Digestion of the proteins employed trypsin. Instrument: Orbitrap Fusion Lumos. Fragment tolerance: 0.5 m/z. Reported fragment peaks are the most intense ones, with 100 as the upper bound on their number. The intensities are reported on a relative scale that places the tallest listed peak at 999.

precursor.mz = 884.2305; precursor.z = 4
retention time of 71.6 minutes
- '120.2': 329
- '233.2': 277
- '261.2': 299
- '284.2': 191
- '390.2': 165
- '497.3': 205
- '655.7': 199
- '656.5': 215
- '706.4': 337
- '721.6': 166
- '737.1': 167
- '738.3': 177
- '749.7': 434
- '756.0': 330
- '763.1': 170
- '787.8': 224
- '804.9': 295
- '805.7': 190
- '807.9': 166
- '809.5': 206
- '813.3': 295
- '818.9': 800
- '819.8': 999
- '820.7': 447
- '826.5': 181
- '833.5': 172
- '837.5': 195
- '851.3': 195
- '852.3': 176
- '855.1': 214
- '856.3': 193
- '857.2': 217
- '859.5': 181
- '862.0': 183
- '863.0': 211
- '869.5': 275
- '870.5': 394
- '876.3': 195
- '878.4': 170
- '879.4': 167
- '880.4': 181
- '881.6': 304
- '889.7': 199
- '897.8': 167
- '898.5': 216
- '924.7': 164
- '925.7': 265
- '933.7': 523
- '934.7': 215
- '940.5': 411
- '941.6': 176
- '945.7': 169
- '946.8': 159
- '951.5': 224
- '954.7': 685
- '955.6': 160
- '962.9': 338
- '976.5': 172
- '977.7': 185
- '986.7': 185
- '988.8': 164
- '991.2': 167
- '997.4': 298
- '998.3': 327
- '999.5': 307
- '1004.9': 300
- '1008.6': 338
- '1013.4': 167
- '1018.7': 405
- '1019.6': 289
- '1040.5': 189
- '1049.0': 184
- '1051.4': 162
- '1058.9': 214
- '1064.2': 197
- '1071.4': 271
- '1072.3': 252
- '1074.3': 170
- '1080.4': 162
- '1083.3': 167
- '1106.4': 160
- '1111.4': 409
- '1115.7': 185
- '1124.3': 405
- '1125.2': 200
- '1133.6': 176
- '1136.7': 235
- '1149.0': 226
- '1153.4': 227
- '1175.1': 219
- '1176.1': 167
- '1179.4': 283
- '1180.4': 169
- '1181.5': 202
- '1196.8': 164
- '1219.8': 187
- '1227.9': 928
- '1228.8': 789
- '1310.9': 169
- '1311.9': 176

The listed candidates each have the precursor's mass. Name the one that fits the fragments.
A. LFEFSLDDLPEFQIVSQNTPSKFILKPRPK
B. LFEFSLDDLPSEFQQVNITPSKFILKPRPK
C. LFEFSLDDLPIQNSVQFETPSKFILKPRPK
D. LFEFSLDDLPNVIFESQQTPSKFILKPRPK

B fits best.

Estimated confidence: high
Ion assignments:
imm. F: 120.2
a2: 233.2
b2: 261.2
b3: 390.2
y4: 497.3
y12 2+: 706.4
y6: 738.3
y13 2+: 763.1
y21 3+: 818.9
y15 2+: 869.5
y16 2+: 933.7
y18 2+: 1071.4
b9: 1080.4
y20 2+: 1179.4
y21 2+: 1227.9
y11: 1310.9